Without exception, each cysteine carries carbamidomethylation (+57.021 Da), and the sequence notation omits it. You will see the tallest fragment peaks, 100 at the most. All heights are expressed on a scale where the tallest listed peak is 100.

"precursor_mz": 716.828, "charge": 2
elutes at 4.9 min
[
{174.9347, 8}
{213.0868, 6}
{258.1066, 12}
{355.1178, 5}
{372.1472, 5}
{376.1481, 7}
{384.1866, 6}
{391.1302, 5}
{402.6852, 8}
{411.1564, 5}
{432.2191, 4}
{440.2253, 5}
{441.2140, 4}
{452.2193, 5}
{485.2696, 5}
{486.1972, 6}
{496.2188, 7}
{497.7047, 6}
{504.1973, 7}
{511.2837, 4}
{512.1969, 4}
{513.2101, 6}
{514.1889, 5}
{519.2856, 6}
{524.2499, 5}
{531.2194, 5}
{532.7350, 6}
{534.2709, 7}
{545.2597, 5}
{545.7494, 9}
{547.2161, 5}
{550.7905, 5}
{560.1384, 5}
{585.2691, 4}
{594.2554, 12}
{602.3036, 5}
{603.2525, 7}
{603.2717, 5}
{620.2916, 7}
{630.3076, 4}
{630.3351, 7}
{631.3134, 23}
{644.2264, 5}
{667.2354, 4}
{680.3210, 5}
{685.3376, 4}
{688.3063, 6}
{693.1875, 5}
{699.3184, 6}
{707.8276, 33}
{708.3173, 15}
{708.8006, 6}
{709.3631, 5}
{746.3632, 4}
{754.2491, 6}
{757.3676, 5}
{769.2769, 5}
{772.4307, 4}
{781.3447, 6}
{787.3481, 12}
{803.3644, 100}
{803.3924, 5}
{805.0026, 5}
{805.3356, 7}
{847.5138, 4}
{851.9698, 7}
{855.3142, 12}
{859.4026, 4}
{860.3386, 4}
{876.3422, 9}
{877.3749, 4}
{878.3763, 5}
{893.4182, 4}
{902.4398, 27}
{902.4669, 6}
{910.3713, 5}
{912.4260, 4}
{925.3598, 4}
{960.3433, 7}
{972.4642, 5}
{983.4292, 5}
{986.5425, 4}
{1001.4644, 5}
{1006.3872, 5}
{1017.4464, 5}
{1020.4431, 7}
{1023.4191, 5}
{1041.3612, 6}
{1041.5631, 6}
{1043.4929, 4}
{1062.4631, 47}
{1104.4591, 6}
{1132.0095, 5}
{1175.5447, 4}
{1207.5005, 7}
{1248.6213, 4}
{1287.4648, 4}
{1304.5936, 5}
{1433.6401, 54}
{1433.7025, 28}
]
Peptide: QELCVGDQAQER
Probability correct: 99%
Next best: none close
Mods: only the fixed ones; Elemental formula: C56H93N19O23S; Calculated mass: 1431.6412 Da; Matched intensity: 34%; Cleavages seen: 7 of 11; Source protein: Actin-related protein T3 (Actrt3, Q8BXF8)
Ion assignments: y3 (432.2191), y5 (631.3134), y7 (803.3644), y8 (902.4398), y9 (1062.4631), y10 (1175.5447), y11 (1304.5936), b2 (258.1066), b4 (531.2194), b4-H2O (513.2101), b4-NH3 (514.1889), b9-H2O (983.4292), parent-H2O 2+ (707.8276), parent-NH3 2+ (708.3173)

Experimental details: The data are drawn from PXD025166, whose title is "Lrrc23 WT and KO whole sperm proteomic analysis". Sampled organism(s): Mus musculus. Proteins were cut into peptides with trypsin. Spectra from timsTOF Pro.